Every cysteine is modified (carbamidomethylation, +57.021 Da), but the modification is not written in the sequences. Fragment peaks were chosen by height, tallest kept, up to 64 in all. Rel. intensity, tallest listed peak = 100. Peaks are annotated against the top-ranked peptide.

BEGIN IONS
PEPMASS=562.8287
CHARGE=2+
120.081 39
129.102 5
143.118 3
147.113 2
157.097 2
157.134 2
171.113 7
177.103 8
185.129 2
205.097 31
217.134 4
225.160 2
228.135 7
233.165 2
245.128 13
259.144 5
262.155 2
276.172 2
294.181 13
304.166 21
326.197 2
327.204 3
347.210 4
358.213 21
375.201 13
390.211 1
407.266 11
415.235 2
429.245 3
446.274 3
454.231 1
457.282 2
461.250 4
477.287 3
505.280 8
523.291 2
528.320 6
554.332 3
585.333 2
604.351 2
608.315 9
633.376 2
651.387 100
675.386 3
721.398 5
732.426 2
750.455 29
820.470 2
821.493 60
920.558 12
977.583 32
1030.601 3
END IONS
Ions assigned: 651.39 y5+, 821.49 y7+, 120.08 immonium F, 977.58 y9+, 205.10 b2+, 750.46 y6+, 358.21 PFL internal, 304.17 b3+, 245.13 PF internal, 294.18 y2+, 375.20 b4+, 920.56 y8+, 407.27 y3+, 505.28 PFLF internal, 177.10 a2+, 228.14 GVA internal, 171.11 VA internal, 129.10 y1-H2O+, 347.21 a4+, 217.13 PF-CO internal, 143.12 VA-CO internal, 554.33 y4+, 327.20 GVAV internal, 326.20 y5++, 147.11 y1+, 457.28 VPFL internal, 276.17 a3+, 415.24 AVPF internal, 157.10 GV internal
Proposed peptide: FGVAVPFLFK
Reliability: confident
Modifications: none
Share of listed intensity explained: 87%
Protein: Mannose-6-phosphate isomerase (LOC113505855, A0A7E5WWG3)
Measured neutral mass: 1123.643 Da
Residues whose order the peaks leave open: none

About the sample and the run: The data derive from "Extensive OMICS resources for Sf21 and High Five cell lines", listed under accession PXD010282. Organisms in this study: Spodoptera frugiperda and Trichoplusia ni. Recorded for this sample: strain: High Five; material: cells; extract: tryptic peptides, high pH reversed-phase prefractionated; method: MaxQuant Andromeda peak list, HCD FTMS. The proteins were cleaved with trypsin. These are deconvoluted peaks, so an ion of higher charge, the precursor included, can appear at its 1+ m/z.